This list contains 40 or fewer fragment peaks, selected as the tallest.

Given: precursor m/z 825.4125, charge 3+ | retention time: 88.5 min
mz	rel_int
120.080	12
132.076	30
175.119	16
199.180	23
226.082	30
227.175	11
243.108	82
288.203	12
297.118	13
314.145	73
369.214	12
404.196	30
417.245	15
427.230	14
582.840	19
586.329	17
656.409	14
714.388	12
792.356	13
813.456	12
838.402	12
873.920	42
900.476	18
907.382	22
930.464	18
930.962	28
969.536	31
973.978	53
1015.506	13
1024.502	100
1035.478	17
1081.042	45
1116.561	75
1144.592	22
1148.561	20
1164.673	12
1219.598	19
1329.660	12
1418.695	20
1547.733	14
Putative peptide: NQALTSLAQEAQALKDEMDELR
Est. probability: 0.99
Mods: none
Chemical formula: C102H172N30O39S
Monoisotopic mass: 2473.2119 Da
Precursor mass error: +1.5 ppm
Backbone bonds with an ion: 17 of 21
Protein's organism: Homo sapiens
Residues the ladder does not order: N1-Q2, A11-Q12, E17-D19
Peaks accounted for:
mz,ion
175.12,y1
288.20,y2
417.25,y3
792.36,y6
907.38,y7
1035.48,y8
1148.56,y9
1219.60,y10
1418.70,y12
1547.73,y13
838.40,y14^2
873.92,y15^2
930.46,y16^2
973.98,y17^2
1024.50,y18^2
1081.04,y19^2
1116.56,y20^2
243.11,b2
314.15,b3
427.23,b4
226.08,b2-NH3
297.12,b3-NH3
930.96,y16^2 M+1

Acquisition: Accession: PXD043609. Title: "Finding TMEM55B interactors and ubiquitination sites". Sample organism: Homo sapiens. Sample conditions: strain: U2OS; material: cells; genotype: overexpression of TMEM55B-GFP; extract: GFP immunoprecipitation, gel bands. The digest was prepared with trypsin. Instrument and fragmentation method: Orbitrap Fusion Lumos, HCD.